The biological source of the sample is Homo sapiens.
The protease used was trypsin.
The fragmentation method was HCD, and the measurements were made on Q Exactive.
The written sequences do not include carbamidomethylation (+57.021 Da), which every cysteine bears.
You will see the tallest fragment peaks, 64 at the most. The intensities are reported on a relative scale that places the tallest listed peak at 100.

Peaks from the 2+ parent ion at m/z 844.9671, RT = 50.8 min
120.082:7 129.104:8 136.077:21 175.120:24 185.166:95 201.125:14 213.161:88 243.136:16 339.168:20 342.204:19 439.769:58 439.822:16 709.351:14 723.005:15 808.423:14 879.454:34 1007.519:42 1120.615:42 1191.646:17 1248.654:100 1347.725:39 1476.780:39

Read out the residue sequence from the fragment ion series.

With a charge of 2+, the precursor at m/z 844.9671 amounts to 1687.920 Da as a neutral molecule.

y ladder, read from the C-terminal end, beginning with water plus a proton (19.018):
y1 175.120: +156.102 = R
y ion 709.351: +534.231 = a gap (residues unknown)
y ion 808.423: +99.072 = V
y ion 879.454: +71.031 = A
y ion 1007.519: +128.065 = Q
y ion 1120.615: +113.096 = L/I
y ion 1191.646: +71.031 = A
y ion 1248.654: +57.008 = G
y ion 1347.725: +99.071 = V
y ion 1476.780: +129.055 = E
Going from the last y ion to the whole peptide (MH+): 212.15 = maybe L/I + V; order not shown

b series, N-terminal end first, starting from the mass of a proton (1.007):
b2 213.161: +212.154 = maybe L/I + V; order not shown
b3 342.204: +129.043 = E

Sequence with mass gaps: <gap 212.154>EVGALQAV<gap 534.231>R. L is written for L/I.

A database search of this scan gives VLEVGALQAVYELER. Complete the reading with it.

- VL: calculated 212.152, observed 212.154
- YELE: calculated 534.233, observed 534.231
The whole peptide comes to 1687.914 Da, against 1687.920 measured.

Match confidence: high, 99%
Peak annotations:
136.08	imm(Y)
175.12	y1
185.17	a2
213.16	b2
243.14	int(LE)
342.20	b3
709.35	y5
808.42	y6
879.45	y7
1007.52	y8
1120.62	y9
1191.65	y10
1248.65	y11
1347.73	y12
1476.78	y13